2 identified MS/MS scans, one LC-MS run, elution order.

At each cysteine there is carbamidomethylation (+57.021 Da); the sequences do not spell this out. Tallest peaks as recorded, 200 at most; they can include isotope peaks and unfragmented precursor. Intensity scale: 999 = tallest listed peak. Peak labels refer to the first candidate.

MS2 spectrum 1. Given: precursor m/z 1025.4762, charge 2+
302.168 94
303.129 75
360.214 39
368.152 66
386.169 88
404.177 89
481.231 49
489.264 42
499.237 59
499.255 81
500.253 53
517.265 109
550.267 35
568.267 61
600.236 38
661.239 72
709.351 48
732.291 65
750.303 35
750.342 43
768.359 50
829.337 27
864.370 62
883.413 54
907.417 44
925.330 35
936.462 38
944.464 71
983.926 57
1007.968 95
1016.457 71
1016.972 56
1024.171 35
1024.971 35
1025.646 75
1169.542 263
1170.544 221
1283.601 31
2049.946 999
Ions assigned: 709.351 -> y6; 1169.542 -> y10; 1283.601 -> y11; 303.129 -> b3; 404.177 -> b4; 517.265 -> b5; 386.169 -> b4-H2O; 499.255 -> b5-H2O; 864.370 -> b8-NH3; 489.264 -> a5; 1016.457 -> p-H2O(2+); 2049.946 -> p; 302.168 -> int(TIS); 1170.544 -> y10+i
Best hit: SNTTISYNPESFTYSNPK, probability 0.90
Backbone bonds with an ion: 6 of 17

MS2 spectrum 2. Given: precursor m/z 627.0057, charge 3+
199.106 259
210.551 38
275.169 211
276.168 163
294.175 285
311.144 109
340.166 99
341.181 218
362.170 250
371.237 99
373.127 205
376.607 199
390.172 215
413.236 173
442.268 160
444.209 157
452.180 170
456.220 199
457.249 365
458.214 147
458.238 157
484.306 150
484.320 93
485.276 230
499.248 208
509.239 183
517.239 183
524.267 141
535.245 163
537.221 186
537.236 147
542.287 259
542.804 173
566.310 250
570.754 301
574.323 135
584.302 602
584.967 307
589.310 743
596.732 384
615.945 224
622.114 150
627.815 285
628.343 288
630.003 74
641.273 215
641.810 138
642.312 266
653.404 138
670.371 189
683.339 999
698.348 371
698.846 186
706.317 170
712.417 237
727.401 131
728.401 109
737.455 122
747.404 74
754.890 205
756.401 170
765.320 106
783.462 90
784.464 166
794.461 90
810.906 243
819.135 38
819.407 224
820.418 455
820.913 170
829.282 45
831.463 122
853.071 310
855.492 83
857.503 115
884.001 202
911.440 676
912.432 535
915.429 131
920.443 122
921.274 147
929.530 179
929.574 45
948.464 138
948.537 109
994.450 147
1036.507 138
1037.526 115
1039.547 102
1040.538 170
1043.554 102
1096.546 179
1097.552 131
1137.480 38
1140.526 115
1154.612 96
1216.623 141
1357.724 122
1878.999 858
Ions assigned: 294.175 -> y2; 457.249 -> y3; 683.339 -> y5; 911.440 -> y7; 456.220 -> y7(2+); 1039.547 -> y8; 1096.546 -> y9; 584.302 -> y10(2+); 641.810 -> y11(2+); 698.348 -> y12(2+); 754.890 -> y13(2+); 819.407 -> y14(2+); 589.310 -> y15(3+); 484.306 -> b4; 712.417 -> b6; 783.462 -> b7; 276.168 -> y2-H2O; 810.906 -> y14-NH3(2+); 1878.999 -> p; 413.236 -> int(LLDA); 537.236 -> int(PEYF); 698.846 -> y12(2+)+i; 1097.552 -> y9+i
Best hit: IKELLDAGKPMPEYFK, probability 0.99
Backbone bonds with an ion: 12 of 15

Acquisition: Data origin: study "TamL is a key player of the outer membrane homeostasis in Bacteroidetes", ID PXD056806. Organism of origin: Flavobacterium johnsoniae. Sample conditions: medium: CYE medium. Protein cleavage by trypsin. What were the spectra measured on? timsTOF Pro.